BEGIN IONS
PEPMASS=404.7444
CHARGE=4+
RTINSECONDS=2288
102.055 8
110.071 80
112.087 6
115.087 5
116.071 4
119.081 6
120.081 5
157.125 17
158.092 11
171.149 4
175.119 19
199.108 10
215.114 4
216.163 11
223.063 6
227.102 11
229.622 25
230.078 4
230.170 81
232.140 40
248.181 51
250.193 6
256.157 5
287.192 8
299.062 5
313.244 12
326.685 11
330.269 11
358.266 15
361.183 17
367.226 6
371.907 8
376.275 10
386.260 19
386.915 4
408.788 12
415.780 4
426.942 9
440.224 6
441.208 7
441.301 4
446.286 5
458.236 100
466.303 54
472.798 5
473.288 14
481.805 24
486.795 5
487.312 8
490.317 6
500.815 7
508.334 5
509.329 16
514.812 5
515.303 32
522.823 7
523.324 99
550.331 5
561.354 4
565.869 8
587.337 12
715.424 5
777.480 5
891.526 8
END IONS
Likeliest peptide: TK(tmt)K(tmt)DNIPEGR
Confidence: confident, 99%
Modifications: a TMT 6/10/11-plex tag on K2 and a TMT 6/10/11-plex tag on K3 | Molecular formula: C64[13C]8H124N18[15N]2O21 | Calculated monoisotopic mass: 1614.9459 Da | Precursor mass error: +1.6 ppm | Backbone bonds with an ion: 7 of 9 | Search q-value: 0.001 | Protein: Complement C3 (C3, Q2UVX4) | Location: 424-433 | Taxon: Bos taurus | Precursor neutral mass: 1614.948 Da | Residues whose order the peaks leave open: T1-K3
What each peak is:
y4 458.236
b5(2+) 523.324
whole tag 230.170
b4(2+) 466.303
y2 232.140
y4(2+) 229.622
y1 175.119
y3 361.183
b3(2+) 408.788
int K(tmt)DN 587.337
y1-NH3 158.092
immonium E 102.055
y4-NH3 441.208
immonium R-NH3 112.087
y4-H2O 440.224
b5-NH3(2+) 514.812
y2-NH3 215.114
b6(3+) 386.915
b2-H2O 441.301

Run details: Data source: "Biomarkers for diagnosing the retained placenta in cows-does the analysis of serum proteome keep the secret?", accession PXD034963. Sample origin: Bos taurus. Recorded for this sample: material: serum; time: 12-24 h after calving; mixed groups: retained placenta and physiologic puerperium samples plus pooled internal standard. The proteins had been digested by trypsin. The data come from Q Exactive.